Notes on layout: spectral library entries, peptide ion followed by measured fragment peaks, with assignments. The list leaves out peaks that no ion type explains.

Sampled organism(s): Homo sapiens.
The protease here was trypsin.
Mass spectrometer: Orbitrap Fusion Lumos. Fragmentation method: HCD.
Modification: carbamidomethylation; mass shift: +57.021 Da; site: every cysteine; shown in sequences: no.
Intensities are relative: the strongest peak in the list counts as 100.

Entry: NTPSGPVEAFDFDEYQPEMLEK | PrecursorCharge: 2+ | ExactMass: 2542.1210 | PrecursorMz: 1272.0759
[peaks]
169.134/17 = int(PV-CO)
181.098/5 = int(TP-H2O)
188.104/9 = a2
197.129/8 = int(PV)
199.108/7 = int(TP)
216.098/7 = b2
224.104/17 = int(PSG-H2O)
227.103/25 = int(PE)
242.114/14 = int(PSG)
245.078/5 = int(DE)
254.151/8 = int(GPV)
258.146/12 = y2-H2O
263.104/6 = int(FD)
276.157/10 = y2
292.130/5 = int(YQ)
326.173/12 = int(PVE)
358.145/28 = int(PEM)
383.194/5 = int(GPVE)
389.241/16 = y3
392.147/5 = int(FDE)
397.210/9 = int(PVEA)
438.236/16 = int(PSGPV)
471.230/13 = int(PEML)
507.176/5 = int(DFDE)
520.282/21 = y4
567.280/14 = int(PSGPVE)
600.272/15 = int(PEMLE)
659.306/5 = int(PVEAFD)
728.361/7 = y6-H2O
746.378/100 = y6
856.423/7 = y7-H2O
857.413/18 = y7-NH3
874.431/7 = y7
1037.496/9 = y8
1166.541/8 = y9
1281.568/7 = y10
1428.641/7 = y11
1543.666/8 = y12
1544.669/9 = y12 13C
1690.729/8 = y13
1761.769/9 = y14
1890.809/5 = y15
Estimated confidence: high